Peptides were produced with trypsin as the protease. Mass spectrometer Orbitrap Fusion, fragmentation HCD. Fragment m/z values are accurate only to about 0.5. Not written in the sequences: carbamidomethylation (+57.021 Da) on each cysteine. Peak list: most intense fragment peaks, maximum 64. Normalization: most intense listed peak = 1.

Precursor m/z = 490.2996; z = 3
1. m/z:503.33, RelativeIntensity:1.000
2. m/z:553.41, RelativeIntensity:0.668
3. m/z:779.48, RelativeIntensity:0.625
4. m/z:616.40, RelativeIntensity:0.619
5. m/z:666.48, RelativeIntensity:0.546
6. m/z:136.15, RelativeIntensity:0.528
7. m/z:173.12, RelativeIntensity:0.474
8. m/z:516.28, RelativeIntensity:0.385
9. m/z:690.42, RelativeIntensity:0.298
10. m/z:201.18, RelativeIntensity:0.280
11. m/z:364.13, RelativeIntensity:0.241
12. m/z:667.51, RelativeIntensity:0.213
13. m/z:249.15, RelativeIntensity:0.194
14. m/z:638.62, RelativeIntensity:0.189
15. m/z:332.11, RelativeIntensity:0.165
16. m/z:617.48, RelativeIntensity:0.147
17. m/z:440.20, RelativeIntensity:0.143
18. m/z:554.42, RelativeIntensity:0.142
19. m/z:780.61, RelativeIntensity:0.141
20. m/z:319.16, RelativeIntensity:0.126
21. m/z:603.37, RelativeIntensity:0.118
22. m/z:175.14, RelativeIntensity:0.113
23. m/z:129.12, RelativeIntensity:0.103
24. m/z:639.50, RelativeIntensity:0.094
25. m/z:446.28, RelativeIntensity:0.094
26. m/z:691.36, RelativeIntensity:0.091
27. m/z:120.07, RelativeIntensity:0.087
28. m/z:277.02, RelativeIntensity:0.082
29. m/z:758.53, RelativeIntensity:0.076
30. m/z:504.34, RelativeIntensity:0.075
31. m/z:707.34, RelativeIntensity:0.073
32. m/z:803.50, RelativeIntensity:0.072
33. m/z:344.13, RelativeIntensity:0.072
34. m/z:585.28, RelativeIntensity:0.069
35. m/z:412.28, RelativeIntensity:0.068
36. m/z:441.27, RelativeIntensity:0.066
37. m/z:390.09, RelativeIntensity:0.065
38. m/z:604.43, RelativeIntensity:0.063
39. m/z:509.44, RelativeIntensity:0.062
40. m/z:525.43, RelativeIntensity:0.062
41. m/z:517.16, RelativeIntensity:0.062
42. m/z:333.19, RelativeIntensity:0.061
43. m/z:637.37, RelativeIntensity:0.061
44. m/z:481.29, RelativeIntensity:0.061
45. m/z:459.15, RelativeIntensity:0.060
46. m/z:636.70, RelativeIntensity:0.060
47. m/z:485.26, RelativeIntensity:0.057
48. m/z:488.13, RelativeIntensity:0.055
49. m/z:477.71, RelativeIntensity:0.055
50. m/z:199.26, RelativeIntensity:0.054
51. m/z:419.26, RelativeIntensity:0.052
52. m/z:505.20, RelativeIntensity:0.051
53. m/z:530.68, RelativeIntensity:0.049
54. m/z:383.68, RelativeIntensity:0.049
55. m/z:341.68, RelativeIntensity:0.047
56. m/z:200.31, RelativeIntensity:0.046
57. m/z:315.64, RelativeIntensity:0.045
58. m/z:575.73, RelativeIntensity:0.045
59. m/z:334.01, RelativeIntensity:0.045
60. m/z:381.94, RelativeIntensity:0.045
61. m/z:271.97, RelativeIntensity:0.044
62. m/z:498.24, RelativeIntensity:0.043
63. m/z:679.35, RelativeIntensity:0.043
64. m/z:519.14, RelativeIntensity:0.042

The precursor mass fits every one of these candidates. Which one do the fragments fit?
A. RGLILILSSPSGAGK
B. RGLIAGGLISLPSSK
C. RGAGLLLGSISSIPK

A, peptide RGLILILSSPSGAGK.

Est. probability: 99%
Peak annotations:
129.12,a1 or y1-H2O
332.11,y4
419.26,y5
440.20,b4
498.24,y6-H2O
516.28,y6
517.16,y6+i
553.41,b5
554.42,b5+i
603.37,y7
604.43,y7+i
666.48,b6
667.51,b6+i
690.42,y8
691.36,y8+i
779.48,b7
780.61,b7+i
803.50,y9